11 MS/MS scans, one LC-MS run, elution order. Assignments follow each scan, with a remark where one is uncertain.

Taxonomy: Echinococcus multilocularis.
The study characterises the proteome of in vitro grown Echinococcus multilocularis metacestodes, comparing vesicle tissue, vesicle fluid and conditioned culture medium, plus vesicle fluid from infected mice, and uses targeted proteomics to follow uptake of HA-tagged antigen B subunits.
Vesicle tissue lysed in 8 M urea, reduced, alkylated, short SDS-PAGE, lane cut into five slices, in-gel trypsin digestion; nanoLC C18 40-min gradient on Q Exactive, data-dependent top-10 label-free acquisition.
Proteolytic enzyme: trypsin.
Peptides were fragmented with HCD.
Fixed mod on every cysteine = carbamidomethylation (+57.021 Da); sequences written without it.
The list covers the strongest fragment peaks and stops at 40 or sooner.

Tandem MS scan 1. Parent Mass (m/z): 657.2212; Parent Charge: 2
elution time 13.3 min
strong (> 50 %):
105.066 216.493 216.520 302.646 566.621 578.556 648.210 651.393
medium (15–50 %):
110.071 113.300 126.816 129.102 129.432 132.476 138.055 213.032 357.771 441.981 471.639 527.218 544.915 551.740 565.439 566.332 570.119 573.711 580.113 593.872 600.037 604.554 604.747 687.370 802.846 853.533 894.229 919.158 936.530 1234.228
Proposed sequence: not identified

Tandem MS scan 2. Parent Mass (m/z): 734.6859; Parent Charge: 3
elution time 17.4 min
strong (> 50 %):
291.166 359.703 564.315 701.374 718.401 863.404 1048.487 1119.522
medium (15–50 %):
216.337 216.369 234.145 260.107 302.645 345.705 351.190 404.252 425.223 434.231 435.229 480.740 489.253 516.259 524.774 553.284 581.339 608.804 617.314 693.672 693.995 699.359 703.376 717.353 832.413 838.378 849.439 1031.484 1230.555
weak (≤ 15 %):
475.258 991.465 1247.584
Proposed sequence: IPNWCALVEQAMCFLHGR
Certainty: 60%
Alternative assignments: another sequence or form (40%)
Assignments: 1119.52 [y9+], 351.19 [y3-H2O+], 838.38 [b7-NH3+], 1230.56 [y10-H2O+], 991.47 [y8+]

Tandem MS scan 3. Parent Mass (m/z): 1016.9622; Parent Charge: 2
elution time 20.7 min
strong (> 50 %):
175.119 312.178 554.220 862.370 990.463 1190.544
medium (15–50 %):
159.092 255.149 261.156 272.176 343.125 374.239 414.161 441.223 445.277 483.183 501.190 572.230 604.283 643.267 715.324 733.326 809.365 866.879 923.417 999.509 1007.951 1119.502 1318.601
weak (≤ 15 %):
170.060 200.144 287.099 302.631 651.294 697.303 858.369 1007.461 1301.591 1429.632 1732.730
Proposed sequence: not identified

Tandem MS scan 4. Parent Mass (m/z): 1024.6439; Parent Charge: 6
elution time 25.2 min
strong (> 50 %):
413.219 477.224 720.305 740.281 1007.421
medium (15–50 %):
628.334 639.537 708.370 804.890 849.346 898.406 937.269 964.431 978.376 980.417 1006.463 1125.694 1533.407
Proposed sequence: unidentified

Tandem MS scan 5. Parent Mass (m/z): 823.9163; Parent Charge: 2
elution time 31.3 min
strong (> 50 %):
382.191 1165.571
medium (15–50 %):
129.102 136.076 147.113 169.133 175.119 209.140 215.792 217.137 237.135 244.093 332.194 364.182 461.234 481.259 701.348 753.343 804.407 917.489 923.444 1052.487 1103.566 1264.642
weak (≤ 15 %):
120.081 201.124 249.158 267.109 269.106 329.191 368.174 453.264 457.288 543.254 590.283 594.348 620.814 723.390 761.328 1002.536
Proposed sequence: no peptide assigned

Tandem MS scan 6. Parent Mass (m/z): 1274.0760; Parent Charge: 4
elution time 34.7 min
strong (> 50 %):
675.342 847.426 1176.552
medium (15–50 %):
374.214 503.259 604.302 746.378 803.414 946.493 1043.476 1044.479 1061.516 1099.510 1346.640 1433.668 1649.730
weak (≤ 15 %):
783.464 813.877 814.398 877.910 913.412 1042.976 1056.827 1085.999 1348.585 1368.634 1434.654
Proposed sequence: unassigned

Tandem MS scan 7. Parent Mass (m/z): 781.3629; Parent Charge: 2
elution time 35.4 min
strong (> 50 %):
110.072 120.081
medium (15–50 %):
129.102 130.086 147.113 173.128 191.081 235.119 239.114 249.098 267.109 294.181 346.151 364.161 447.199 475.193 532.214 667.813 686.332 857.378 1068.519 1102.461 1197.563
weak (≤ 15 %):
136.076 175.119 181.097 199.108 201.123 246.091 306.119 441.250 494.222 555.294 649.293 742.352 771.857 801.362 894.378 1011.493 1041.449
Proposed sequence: no peptide assigned

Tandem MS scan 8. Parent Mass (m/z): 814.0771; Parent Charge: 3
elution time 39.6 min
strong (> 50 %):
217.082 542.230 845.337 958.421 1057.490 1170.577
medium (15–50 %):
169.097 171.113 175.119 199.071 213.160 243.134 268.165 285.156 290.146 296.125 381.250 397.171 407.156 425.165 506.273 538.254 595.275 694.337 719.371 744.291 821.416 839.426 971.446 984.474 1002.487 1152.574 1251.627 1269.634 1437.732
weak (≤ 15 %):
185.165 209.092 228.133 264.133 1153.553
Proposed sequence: no peptide assigned

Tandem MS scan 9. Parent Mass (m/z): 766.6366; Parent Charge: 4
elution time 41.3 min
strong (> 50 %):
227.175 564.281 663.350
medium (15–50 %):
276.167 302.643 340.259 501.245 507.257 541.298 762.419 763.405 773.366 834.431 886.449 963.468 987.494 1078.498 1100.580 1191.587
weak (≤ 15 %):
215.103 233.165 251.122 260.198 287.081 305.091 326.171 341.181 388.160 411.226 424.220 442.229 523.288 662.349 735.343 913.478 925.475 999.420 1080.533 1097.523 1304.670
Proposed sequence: no peptide assigned

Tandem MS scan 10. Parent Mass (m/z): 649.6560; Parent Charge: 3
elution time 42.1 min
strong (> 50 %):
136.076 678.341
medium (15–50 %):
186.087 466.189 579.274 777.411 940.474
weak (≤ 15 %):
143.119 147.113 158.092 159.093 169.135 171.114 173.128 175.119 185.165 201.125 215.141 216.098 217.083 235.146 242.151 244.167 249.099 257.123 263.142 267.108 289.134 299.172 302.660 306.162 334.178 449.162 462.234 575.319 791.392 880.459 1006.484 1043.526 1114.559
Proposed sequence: not identified

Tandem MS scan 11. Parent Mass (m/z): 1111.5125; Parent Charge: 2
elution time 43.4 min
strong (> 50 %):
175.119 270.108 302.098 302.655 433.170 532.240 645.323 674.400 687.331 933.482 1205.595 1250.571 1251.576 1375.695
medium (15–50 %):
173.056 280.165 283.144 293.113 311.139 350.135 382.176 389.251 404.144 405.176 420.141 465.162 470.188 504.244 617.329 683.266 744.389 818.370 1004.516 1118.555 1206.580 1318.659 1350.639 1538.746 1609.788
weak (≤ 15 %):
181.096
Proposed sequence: none found